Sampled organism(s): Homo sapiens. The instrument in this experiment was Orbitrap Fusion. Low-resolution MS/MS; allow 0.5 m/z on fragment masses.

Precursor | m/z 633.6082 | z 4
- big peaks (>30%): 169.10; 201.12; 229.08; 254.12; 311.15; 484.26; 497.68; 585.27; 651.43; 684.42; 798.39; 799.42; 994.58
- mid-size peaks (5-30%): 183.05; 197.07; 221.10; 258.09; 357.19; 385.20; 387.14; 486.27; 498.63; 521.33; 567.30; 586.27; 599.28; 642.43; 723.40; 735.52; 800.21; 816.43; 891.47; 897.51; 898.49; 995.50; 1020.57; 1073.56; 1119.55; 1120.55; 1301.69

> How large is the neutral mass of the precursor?
Result 2530.404 Da; calc: (m/z − 1.00728) × 4.

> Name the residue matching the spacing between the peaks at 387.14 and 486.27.
The match is valine (V): gap 99.13, residue mass 99.07.

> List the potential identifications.
1. VETGVLK[Label:13C(6)15N(2)]PGMVVTFAPVNVTTEVK[Label:13C(6)15N(2)] (0.99)

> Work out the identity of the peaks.
201.12 -> a2, 229.08 -> b2, 254.12 -> y2, 387.14 -> b4, 484.26 -> y4, 486.27 -> b5, 497.68 -> y9^2, 567.30 -> y5-H2O, 585.27 -> y5, 586.27 -> y5+i, 599.28 -> b6, 651.43 -> b13-H2O^2, 684.42 -> y6, 735.52 -> b7, 798.39 -> y7, 799.42 -> y7+i, 897.51 -> y8, 898.49 -> y8+i, 994.58 -> y9, 995.50 -> y9+i, 1020.57 -> b10, 1073.56 -> y20^2, 1119.55 -> b11, 1120.55 -> b11+i, 1301.69 -> b13-H2O